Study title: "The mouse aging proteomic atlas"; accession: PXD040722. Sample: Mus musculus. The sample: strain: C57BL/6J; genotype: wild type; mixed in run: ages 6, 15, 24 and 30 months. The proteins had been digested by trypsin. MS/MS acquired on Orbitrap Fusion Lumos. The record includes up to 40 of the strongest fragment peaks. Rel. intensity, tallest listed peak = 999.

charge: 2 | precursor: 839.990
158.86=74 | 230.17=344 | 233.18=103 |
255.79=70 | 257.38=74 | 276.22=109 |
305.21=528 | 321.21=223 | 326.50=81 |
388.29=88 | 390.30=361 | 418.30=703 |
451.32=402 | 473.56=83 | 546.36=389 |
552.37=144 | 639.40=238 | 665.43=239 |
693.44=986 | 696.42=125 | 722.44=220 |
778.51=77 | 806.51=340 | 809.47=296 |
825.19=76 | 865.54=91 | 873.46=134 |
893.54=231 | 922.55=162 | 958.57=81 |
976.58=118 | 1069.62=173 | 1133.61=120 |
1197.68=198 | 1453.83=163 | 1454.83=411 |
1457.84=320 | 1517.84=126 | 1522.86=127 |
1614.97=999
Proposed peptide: (tmtpro)-IQFLSM(ox)STK(tmtpro)
Est. probability: 0.99
PTMs: a TMTpro tag on the N-terminus, oxidation on M6 and a TMTpro tag on K9
Formula: C63[13C]14H129N13[15N]4O21S
Calculated monoisotopic mass: 1677.9621 Da
Matched intensity: 53%
Bonds covered: 7 of 8
From protein: Alpha-aminoadipic semialdehyde synthase, mitochondrial (Aass, Q99K67)
Location: 472-480
Taxon: Mus musculus
Annotated peaks: cleaved tag at 305.21; a1 at 390.30; b1 at 418.30; y1 at 451.32; b2 at 546.36; y2 at 552.37; y3 at 639.40; a3 at 665.43; y4-CH4SO at 722.44; a4 at 778.51; b4 at 806.51; y5-CH4SO at 809.47; a5 at 865.54; y5 at 873.46; b5 at 893.54; y6-CH4SO at 922.55; b6-CH4SO at 976.58; y7-CH4SO at 1069.62; y7 at 1133.61; y8-CH4SO at 1197.68